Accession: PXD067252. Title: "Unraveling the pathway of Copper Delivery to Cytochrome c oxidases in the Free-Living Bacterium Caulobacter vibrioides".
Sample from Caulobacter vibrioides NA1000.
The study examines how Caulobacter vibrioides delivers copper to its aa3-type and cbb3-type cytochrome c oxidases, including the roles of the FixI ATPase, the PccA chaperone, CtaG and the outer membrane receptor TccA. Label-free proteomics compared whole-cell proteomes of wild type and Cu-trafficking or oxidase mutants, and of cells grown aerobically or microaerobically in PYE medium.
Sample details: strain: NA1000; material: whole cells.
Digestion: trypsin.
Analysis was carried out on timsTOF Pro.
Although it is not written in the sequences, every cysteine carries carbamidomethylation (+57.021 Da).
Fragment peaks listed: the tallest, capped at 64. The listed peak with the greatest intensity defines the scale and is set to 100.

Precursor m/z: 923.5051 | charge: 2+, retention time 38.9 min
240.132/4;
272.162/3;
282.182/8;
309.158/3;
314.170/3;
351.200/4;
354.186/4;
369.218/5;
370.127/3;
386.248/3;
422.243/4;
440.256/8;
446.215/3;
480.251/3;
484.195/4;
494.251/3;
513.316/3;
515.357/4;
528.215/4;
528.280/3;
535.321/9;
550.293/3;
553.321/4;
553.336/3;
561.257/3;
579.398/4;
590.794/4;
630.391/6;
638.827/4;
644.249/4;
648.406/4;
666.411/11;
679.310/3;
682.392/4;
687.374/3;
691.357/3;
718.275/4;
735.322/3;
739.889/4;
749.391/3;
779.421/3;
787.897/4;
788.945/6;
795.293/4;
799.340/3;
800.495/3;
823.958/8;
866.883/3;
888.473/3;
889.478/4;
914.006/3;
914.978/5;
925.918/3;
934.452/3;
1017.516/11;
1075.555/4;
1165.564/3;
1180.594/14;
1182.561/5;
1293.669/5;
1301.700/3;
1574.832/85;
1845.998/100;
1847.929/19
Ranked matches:
1. SIAPALIYEEEDLVKR, 0.99
Chemical formula: C83H136N20O27 | Theoretical neutral mass: 1844.9884 Da | Intensity explained: 66% | Bonds covered: 9 of 15 | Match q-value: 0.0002 | Protein: Ribonuclease E (rne, A0A0H3CAR6) | Protein positions: 259-274 | Species: Caulobacter vibrioides | Specificity: one end was not made by the enzyme | Order taken from the database: S1-A3, L13-R16
Fragment ions: 240.132 int APA, 272.162 b3, 282.182 int IAP, 351.200 b4-H2O, 369.218 b4, 422.243 b5-H2O, 440.256 b5, 515.357 y4, 535.321 b6-H2O, 553.336 b6, 590.794 y9++, 630.391 y5, 638.827 y10-NH3++, 648.406 b7-H2O, 666.411 b7, 687.374 int PALIYE, 779.421 y13-NH3++, 888.473 y7, 914.978 precursor-NH3++, 1017.516 y8, 1180.594 y9, 1293.669 y10, 1574.832 y13, 1845.998 precursor